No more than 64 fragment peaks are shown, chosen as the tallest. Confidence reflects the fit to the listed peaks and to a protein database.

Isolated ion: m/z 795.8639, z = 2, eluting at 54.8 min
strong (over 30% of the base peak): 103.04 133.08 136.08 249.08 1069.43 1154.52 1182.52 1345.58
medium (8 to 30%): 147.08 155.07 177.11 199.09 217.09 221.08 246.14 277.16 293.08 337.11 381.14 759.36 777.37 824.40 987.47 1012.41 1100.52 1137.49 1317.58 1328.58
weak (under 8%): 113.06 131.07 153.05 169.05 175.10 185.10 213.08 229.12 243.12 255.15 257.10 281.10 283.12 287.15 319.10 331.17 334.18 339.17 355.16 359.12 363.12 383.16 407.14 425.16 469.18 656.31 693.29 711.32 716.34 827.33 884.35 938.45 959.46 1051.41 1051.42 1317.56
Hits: {"DENPFSHGQGLYIN": "99%"}
Elemental formula: C70H99N19O24
Theoretical neutral mass: 1589.7110 Da
Precursor error: +1.4 ppm
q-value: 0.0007
Order not shown by the fragments: D1-N3, P4-H7, I13-N14
Interpreted peaks:
136.08  immonium Y
229.12  y2-NH3+
246.14  y2+
334.18  int. GLY
359.12  b3+
827.33  b7+
884.35  b8+
1012.41  b9+
1051.42  b10-H2O+
1069.43  b10+
1154.52  a11+
1182.52  b11+
1317.58  a12+
1345.58  b12+

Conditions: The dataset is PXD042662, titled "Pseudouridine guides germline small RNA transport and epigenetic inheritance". Taxon: Arabidopsis thaliana. The study asks whether pseudouridine marks inherited germline small RNAs in Arabidopsis and mouse. This proteomics part immunoprecipitates GFP-tagged NHP2, a cofactor of the pseudouridine synthase DKC1, from Arabidopsis plants and compares it with control immunoprecipitations from wild-type Col-0 plants to find interacting proteins such as Argonautes. The sample: extract: anti-GFP immunoprecipitation. Digestion protease: trypsin. Spectrometer: Orbitrap Exploris 480.